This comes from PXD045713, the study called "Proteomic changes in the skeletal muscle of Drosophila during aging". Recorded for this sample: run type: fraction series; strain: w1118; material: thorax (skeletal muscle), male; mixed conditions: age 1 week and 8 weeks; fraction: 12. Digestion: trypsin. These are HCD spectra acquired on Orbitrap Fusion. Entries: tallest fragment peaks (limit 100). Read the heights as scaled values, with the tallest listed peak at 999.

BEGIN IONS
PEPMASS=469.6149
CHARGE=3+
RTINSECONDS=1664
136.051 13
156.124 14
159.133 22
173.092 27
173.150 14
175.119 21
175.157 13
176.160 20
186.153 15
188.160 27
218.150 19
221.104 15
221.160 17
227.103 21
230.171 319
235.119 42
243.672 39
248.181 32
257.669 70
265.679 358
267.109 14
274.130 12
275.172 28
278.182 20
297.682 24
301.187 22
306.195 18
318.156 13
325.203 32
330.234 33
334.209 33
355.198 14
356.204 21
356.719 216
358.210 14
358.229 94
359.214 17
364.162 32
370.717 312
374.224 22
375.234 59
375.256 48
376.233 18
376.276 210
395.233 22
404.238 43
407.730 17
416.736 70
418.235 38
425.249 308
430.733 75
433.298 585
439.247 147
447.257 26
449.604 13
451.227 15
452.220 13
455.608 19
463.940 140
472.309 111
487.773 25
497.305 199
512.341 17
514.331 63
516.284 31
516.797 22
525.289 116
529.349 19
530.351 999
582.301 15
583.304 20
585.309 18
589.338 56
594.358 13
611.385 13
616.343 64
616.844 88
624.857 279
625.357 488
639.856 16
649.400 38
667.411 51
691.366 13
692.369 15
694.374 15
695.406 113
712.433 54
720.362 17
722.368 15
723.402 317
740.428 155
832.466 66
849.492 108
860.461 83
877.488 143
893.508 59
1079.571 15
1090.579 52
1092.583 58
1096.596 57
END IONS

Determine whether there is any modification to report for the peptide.
Yep: a TMT 6/10/11-plex tag on the N-terminus and a TMT 6/10/11-plex tag on K8.

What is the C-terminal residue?
K, lysine.

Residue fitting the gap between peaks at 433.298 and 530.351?
The gap is 97.053, which matches proline (P), residue mass 97.053.

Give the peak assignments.
m/z 376.276: y1
m/z 433.298: y2
m/z 530.351: y3
m/z 265.679: y3^2+
m/z 667.411: y4
m/z 334.209: y4^2+
m/z 893.508: y6
m/z 447.257: y6^2+
m/z 358.229: b1
m/z 514.331: b2
m/z 257.669: b2^2+
m/z 611.385: b3
m/z 306.195: b3^2+
m/z 740.428: b4
m/z 370.717: b4^2+
m/z 877.488: b5
m/z 439.247: b5^2+
m/z 487.773: b6^2+
m/z 516.284: b7^2+
m/z 512.341: y3-H2O
m/z 649.400: y4-H2O
m/z 516.797: y7-NH3^2+
m/z 497.305: b2-NH3
m/z 594.358: b3-NH3
m/z 297.682: b3-NH3^2+
m/z 723.402: b4-NH3
m/z 860.461: b5-NH3
m/z 430.733: b5-NH3^2+
m/z 330.234: a1
m/z 712.433: a4
m/z 849.492: a5
m/z 463.940: prec-NH3^3+
m/z 227.103: internal-PE
m/z 235.119: internal-HP
m/z 267.109: internal-EH
m/z 364.162: internal-PEH
m/z 230.171: whole tag

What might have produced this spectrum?
[+229.1629]-QRPEHPGK[+229.1629] (firm, 99%)

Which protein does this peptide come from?
ATP synthase subunit b, mitochondrial (ATPsynB, Q94516), residues 36 to 43.

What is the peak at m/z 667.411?
That's y4 at m/z 667.411, in other words the last 4 residues (HPGK), charge 1+.

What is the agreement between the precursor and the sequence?
The expected m/z is 469.6138, making the error +2.3 ppm.